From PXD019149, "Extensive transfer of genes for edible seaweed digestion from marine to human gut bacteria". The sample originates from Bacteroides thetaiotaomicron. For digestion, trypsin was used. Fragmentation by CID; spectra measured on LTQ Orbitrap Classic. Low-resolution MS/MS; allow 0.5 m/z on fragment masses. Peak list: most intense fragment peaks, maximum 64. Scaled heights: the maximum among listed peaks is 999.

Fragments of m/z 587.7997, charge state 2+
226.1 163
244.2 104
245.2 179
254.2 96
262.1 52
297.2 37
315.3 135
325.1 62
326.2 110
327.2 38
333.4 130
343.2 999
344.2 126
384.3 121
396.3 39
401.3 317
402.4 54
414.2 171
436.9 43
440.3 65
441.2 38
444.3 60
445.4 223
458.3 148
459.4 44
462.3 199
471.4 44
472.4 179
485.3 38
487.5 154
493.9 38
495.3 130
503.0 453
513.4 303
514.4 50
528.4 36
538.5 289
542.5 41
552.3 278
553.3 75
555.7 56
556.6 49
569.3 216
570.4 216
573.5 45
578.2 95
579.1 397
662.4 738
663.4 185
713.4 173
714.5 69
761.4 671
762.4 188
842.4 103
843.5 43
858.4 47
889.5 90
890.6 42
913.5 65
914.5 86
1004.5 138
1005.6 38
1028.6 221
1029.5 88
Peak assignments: {"y6": 662.4, "y7": 761.4, "y9^2": 503.0, "precursor-H2O^2": 579.1, "b5": 513.4, "y10^2": 538.5, "y8^2": 445.4, "b10": 1028.6, "y4": 462.3, "y7 M+1": 762.4, "y6 M+1": 663.4, "y2-NH3": 245.2, "b7": 713.4, "b4": 414.2, "y9": 1004.5, "y3-H2O": 315.3, "b5-H2O": 495.3, "y3": 333.4, "y2-H2O": 244.2, "b8": 842.4, "y8": 889.5, "b10 M+1": 1029.5, "b7 M+1": 714.5, "b9": 913.5, "y4-H2O": 444.3, "y2": 262.1, "b5 M+1": 514.4, "b8 M+1": 843.5, "y8 M+1": 890.6, "b4-H2O": 396.3, "y9 M+1": 1005.6}
Sequence: VADKVAEEADK (99%)
PTMs: none; Molecular formula: C49H83N13O20; Calculated mass: 1173.5877 Da; Precursor mass error: -2.5 ppm; Share of listed intensity explained: 58%; Backbone bonds with an ion: 9 of 10; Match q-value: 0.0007; Measured neutral mass: 1173.585 Da; Stretches of unproven order: A6-E7